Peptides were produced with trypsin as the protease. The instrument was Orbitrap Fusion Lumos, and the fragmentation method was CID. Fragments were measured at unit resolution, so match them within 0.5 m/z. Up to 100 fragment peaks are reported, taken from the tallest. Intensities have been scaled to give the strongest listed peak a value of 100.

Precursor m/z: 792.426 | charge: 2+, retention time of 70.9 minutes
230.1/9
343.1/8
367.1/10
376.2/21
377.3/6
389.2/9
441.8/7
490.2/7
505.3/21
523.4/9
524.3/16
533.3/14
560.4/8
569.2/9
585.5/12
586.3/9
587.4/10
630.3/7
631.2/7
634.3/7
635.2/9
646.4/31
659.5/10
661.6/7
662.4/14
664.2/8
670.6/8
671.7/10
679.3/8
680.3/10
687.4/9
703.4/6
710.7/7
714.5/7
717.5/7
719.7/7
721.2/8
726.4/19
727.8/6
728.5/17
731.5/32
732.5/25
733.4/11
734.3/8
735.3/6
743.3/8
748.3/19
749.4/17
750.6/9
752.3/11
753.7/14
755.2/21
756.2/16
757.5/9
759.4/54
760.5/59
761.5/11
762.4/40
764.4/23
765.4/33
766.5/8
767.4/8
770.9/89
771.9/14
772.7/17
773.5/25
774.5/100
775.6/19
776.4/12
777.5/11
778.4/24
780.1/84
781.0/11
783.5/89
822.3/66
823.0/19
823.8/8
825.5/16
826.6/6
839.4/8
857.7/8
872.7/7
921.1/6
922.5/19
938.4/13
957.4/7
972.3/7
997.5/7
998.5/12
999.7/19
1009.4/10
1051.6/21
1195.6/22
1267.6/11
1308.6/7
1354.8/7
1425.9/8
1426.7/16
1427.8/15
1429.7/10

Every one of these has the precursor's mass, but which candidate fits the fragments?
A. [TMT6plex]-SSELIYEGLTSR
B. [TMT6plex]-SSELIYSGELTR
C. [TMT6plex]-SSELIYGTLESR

B, namely [TMT6plex]-SSELIYSGELTR.

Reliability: very high, 99%
Peaks accounted for:
376.2	a2
389.2	y3
505.3	a3
533.3	b3
634.3	y11++
646.4	b4
662.4	y6
731.5	a5
759.4	b5
783.5	parent-H2O++
825.5	y7
826.6	y7 isotope
922.5	b6
938.4	y8
1009.4	b7
1051.6	y9
1195.6	b9
1267.6	y11
1308.6	b10